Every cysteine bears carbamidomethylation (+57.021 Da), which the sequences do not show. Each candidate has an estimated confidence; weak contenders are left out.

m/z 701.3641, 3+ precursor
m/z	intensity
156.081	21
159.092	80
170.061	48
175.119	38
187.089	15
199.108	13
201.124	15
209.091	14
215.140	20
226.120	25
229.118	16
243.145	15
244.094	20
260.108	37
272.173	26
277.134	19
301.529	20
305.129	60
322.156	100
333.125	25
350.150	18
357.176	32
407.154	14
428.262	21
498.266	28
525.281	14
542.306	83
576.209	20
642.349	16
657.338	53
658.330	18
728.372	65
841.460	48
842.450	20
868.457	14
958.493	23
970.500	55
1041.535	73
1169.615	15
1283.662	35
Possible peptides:
* WYQDLINKAELADNGPVR | high
Mods: none
Formula: C94H144N26O29
Monoisotopic mass: 2101.0593 Da
Cleavages seen: 11 of 17
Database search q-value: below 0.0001
Neutral mass: 2101.070 Da
Marked peaks:
| m/z | ion |
|---|---|
| 159.092 | imm W |
| 175.119 | y1 |
| 201.124 | internal DL-CO |
| 229.118 | internal DL |
| 243.145 | internal NK |
| 244.094 | internal QD |
| 322.156 | a2 |
| 350.150 | b2 |
| 357.176 | internal QDL |
| 407.154 | internal YQD |
| 428.262 | y4 |
| 525.281 | y5-NH3 |
| 542.306 | y5 |
| 576.209 | b4-NH3 |
| 642.349 | y12^2 |
| 657.338 | y6 |
| 728.372 | y7 |
| 841.460 | y8 |
| 868.457 | y16-NH3^2 |
| 958.493 | y17^2 |
| 970.500 | y9 |
| 1041.535 | y10 |
| 1283.662 | y12 |

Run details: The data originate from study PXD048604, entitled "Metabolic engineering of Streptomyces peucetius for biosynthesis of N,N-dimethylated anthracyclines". The sample material stems from Streptomyces peucetius subsp. caesius. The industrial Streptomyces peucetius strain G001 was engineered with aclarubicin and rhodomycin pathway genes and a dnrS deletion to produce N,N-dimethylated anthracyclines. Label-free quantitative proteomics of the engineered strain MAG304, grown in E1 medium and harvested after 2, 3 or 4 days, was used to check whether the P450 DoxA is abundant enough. The proteins were cleaved with trypsin. Data were collected with HCD fragmentation on Q Exactive HF.